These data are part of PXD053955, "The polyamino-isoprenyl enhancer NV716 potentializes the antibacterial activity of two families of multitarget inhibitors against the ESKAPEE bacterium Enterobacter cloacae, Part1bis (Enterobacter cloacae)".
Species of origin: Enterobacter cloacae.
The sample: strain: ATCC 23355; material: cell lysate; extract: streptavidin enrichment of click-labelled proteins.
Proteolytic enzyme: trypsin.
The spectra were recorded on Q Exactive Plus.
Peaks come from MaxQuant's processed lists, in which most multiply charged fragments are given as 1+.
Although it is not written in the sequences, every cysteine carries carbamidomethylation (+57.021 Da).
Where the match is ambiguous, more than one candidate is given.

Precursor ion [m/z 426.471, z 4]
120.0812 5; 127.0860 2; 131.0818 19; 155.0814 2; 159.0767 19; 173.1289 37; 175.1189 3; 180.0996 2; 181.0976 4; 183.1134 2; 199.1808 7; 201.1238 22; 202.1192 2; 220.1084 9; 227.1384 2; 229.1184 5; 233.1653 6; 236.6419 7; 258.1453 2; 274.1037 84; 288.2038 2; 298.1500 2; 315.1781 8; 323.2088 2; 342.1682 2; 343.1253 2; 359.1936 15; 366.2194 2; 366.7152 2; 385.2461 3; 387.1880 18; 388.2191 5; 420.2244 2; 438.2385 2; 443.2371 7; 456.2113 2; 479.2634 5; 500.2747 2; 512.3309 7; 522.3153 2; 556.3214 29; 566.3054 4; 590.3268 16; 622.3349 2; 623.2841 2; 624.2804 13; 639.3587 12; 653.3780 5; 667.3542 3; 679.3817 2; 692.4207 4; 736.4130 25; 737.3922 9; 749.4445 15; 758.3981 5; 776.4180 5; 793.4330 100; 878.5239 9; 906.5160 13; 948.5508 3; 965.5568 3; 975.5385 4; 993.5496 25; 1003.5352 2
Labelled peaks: y1+ 175.1189, y6+ 793.4330, b2+ 201.1238, b4+ 359.1936, y6-NH3+ 776.4180, y6-H2O++ 388.2191, b2-H2O+ 183.1134, a2+ 173.1289, internal-SIG 258.1453, F immonium 120.0812
Match: LSASIGFM(+15.99)SKM(+15.99)TNKR
Certainty: 90%
Modifications: oxidation on M8 and oxidation on M11
Elemental formula: C71H123N21O23S2
Calculated monoisotopic mass: 1701.8542 Da
Bond coverage: 4 of 14
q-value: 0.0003
Order taken from the database: L1-S2, A3-S4, I5-S9, K10-K14